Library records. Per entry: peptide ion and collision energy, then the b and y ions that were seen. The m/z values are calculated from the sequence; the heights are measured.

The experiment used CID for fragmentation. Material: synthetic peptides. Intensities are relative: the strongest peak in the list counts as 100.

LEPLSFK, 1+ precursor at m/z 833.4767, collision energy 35
294.181,2 y(2)
340.187,1 b(3)
381.213,10 y(3)
494.297,2 y(4)
540.303,3 b(5)
591.350,100 y(5)
687.371,7 b(6)
720.393,1 y(6)

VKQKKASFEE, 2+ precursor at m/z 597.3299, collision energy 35
228.171,14 b(2)
277.103,7 y(2)
356.229,12 b(3)
424.171,10 y(3)
459.282,18 b(8)++
484.324,29 b(4)
511.203,9 y(4)
523.803,100 b(9)++
547.796,93 y(9)++
582.241,35 y(5)
612.419,10 b(5)
683.456,10 b(6)
710.336,30 y(6)
770.488,11 b(7)
838.430,33 y(7)
917.557,14 b(8)
966.489,35 y(8)
1046.599,9 b(9)

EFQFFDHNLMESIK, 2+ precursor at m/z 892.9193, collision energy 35
277.118,5 b(2)
347.229,5 y(3)
405.177,5 b(3)
476.271,9 y(4)
486.253,5 y(8)++
552.245,9 b(4)
607.312,14 y(5)
617.300,9 y(10)++
690.834,9 y(11)++
699.314,23 b(5)
719.808,9 b(11)++
720.396,23 y(6)
754.864,23 y(12)++
763.324,5 b(12)++
814.341,14 b(6)
819.867,32 b(13)++
828.398,27 y(13)++
834.439,59 y(7)
951.400,100 b(7)
971.498,9 y(8)
1086.525,36 y(9)
1233.593,36 y(10)
1380.662,9 y(11)
1438.610,9 b(11)
1638.726,18 b(13)

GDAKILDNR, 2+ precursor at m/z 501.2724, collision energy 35
175.119,5 y(1)
243.140,3 b(5)++
244.093,5 b(3)
259.140,2 y(4)++
315.682,2 y(5)++
357.195,1 b(7)++
372.188,26 b(4)
379.730,1 y(6)++
414.217,1 b(8)++
415.248,2 y(7)++
472.762,65 y(8)++
485.272,26 b(5)
517.273,35 y(4)
598.356,1 b(6)
630.357,100 y(5)
758.452,3 y(6)
827.426,6 b(8)

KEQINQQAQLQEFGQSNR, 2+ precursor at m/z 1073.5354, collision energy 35
376.194,8 y(3)
386.203,2 b(3)
499.287,8 b(4)
504.252,5 y(4)
534.775,1 b(9)++
561.274,42 y(5)
613.330,8 b(5)
708.342,77 y(6)
741.389,10 b(6)
793.402,2 b(13)++
824.395,2 y(14)++
837.385,70 y(7)
869.448,13 b(7)
929.458,2 b(16)++
940.485,19 b(8)
944.967,5 y(16)++
965.444,78 y(8)
1009.488,13 y(17)++
1078.528,43 y(9)
1181.627,30 b(10)
1206.586,61 y(10)
1277.623,100 y(11)
1309.686,23 b(11)
1405.682,50 y(12)
1438.729,26 b(12)
1533.740,28 y(13)
1585.797,19 b(13)
1642.818,4 b(14)
1647.783,47 y(14)
1760.867,16 y(15)
1770.877,9 b(15)
1857.909,2 b(16)
1888.926,3 y(16)
1971.952,5 b(17)

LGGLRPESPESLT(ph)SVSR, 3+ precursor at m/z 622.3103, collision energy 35
175.119,2 y(1)
224.629,3 y(4)++
228.134,7 b(3)
249.163,2 b(5)++
262.151,37 y(2)
297.690,2 b(6)++
315.136,11 y(5)++
341.218,10 b(4)
361.219,33 y(3)
362.211,8 b(7)++
371.678,7 y(6)++
405.727,18 b(8)++
415.194,27 y(7)++
448.251,35 y(4)
454.253,15 b(9)++
479.716,24 y(8)++
497.319,23 b(5)
518.775,52 b(10)++
528.242,100 y(9)++
562.291,44 b(11)++
594.372,29 b(6)
629.265,38 y(5)
636.279,5 y(11)++
684.806,17 y(12)++
709.340,3 b(13)++
723.415,16 b(7)
742.349,20 y(6)
752.856,18 b(14)++
762.856,25 y(13)++
802.390,45 b(15)++
810.447,61 b(8)
819.398,9 y(14)++
829.382,41 y(7)
845.906,14 b(16)++
847.909,73 y(15)++
876.420,37 y(16)++
958.424,6 y(8)
1036.542,20 b(10)
1055.477,6 y(9)
1123.574,8 b(11)

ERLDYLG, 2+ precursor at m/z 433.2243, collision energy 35
189.123,4 y(2)
339.166,1 b(5)++
352.187,1 y(3)
395.708,100 b(6)++
514.262,2 b(4)
677.325,20 b(5)
790.409,3 b(6)

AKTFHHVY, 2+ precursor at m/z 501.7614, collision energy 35
182.081,4 y(1)
200.139,9 b(2)
281.150,6 y(2)
301.187,3 b(3)
361.690,4 b(6)++
402.195,15 y(6)++
411.224,100 b(7)++
418.208,7 y(3)
448.255,7 b(4)
466.243,15 y(7)++
555.267,4 y(4)
585.314,8 b(5)
702.336,6 y(5)
722.373,12 b(6)
803.383,26 y(6)
821.442,5 b(7)

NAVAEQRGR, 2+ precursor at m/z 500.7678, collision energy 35
175.119,21 y(1)
186.087,21 b(2)
232.140,14 y(2)
258.654,43 y(4)++
285.156,50 b(3)
356.193,7 b(4)
358.694,14 y(6)++
388.242,7 y(3)
408.228,36 y(7)++
413.712,7 b(8)++
443.746,100 y(8)++
485.235,57 b(5)
516.300,43 y(4)
613.294,14 b(6)
645.343,14 y(5)
716.380,29 y(6)
769.395,7 b(7)
826.417,14 b(8)

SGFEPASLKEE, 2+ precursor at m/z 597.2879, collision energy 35
277.103,10 y(2)
292.129,10 b(3)
387.206,4 y(7)++
405.198,14 y(3)
421.172,20 b(4)
451.727,2 y(8)++
459.240,3 b(9)++
518.225,8 b(5)
523.761,6 b(10)++
525.261,8 y(9)++
553.772,10 y(10)++
589.262,12 b(6)
605.314,5 y(5)
676.294,10 b(7)
773.404,100 y(7)
789.378,19 b(8)
902.447,11 y(8)
917.473,7 b(9)
1046.515,6 b(10)
1049.515,1 y(9)

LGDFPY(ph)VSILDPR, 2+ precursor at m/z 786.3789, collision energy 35
272.172,78 y(2)
286.140,11 b(3)
387.199,8 y(3)
400.237,1 y(7)++
433.208,15 b(4)
500.283,10 y(4)
530.261,4 b(5)
570.278,67 y(9)++
613.367,11 y(5)
643.813,37 y(10)++
700.399,23 y(6)
701.326,17 y(11)++
729.837,16 y(12)++
773.291,8 b(6)
799.467,7 y(7)
872.359,13 b(7)
959.391,4 b(8)
1042.497,8 y(8)
1072.475,8 b(9)
1139.550,98 y(9)
1185.559,15 b(10)
1286.618,3 y(10)
1300.586,100 b(11)
1397.639,3 b(12)

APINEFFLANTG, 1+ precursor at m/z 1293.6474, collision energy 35
396.224,2 b(4)
525.267,6 b(5)
622.320,4 y(6)
672.335,14 b(6)
769.388,4 y(7)
819.404,31 b(7)
932.488,83 b(8)
1003.525,100 b(9)
1012.473,5 y(9)
1117.568,81 b(10)
1218.615,84 b(11)
1222.610,3 y(11)

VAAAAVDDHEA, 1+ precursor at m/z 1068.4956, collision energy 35
356.156,5 y(3)
384.224,2 b(5)
471.183,7 y(4)
483.293,3 b(6)
586.210,11 y(5)
598.320,2 b(7)
685.279,11 y(6)
713.346,5 b(8)
756.316,10 y(7)
827.353,11 y(8)
850.405,41 b(9)
898.390,14 y(9)
979.448,100 b(10)

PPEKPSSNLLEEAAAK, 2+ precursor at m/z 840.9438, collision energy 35
289.187,4 y(3)
324.155,6 b(3)
360.224,7 y(4)
452.250,29 b(4)
475.751,1 b(9)++
489.267,8 y(5)
523.280,3 y(10)++
532.293,2 b(10)++
549.303,1 b(5)
566.796,1 y(11)++
596.814,2 b(11)++
615.322,3 y(12)++
618.309,8 y(6)
636.335,2 b(6)
661.335,7 b(12)++
679.370,15 y(13)++
696.854,16 b(13)++
723.367,9 b(7)
731.393,6 y(7)
732.372,11 b(14)++
743.891,6 y(14)++
767.891,5 b(15)++
792.417,44 y(15)++
844.477,1 y(8)
950.494,8 b(9)
958.520,3 y(9)
1045.552,5 y(10)
1063.578,10 b(10)
1132.584,6 y(11)
1192.621,14 b(11)
1229.637,100 y(12)
1321.663,12 b(12)
1357.732,10 y(13)
1392.701,10 b(13)
1463.738,12 b(14)
1486.775,4 y(14)
1534.775,6 b(15)
1583.828,2 y(15)